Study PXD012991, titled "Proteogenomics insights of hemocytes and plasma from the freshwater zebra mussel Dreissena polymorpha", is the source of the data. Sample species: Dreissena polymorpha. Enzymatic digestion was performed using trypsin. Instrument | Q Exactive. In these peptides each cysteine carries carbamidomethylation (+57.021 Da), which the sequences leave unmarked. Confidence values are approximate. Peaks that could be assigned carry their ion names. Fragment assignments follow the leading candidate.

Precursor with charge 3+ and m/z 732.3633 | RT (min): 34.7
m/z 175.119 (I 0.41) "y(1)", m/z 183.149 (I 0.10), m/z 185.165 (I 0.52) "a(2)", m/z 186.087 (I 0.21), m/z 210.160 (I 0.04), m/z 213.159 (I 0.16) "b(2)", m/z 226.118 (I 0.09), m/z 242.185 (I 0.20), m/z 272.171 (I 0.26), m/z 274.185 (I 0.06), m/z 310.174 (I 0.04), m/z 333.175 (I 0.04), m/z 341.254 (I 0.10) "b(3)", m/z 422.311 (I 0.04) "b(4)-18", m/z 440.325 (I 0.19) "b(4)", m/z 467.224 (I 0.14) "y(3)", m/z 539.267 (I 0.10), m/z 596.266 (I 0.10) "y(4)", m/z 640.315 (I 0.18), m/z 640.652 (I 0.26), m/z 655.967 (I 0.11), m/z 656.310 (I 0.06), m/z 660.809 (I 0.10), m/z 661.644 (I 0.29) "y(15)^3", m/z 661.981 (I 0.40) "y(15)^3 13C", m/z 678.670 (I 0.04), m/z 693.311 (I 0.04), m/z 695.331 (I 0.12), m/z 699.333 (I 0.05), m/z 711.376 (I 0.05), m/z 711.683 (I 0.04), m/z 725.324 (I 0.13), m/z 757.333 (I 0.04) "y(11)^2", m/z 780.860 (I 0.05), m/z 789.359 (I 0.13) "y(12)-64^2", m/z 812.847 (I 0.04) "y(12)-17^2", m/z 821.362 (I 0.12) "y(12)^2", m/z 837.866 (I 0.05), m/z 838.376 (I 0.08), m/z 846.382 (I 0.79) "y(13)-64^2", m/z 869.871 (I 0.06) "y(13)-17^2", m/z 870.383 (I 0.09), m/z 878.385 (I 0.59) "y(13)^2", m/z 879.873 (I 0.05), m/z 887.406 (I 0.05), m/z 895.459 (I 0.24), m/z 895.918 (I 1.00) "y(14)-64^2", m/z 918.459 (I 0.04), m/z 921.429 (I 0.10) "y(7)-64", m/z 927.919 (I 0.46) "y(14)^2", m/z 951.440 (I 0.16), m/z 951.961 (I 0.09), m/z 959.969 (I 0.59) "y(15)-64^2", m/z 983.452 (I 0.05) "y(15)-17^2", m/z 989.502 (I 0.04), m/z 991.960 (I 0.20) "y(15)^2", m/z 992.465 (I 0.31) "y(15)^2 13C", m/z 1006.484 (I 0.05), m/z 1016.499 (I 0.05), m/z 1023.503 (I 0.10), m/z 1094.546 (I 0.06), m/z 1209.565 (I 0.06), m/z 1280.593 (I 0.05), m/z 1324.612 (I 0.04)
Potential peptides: {"VLKVNQENERLM[Oxidation]EEYER": "99%"}
PTMs: oxidation on M12
Monoisotopic mass: 2194.0688 Da
Error: -0.3 ppm
Share of listed intensity explained: 65%
Protein match: F-actin cross-linking protein (DPMN_090261, A0A9D4KXE1)
Location: 264-280
Neutral mass: 2194.068 Da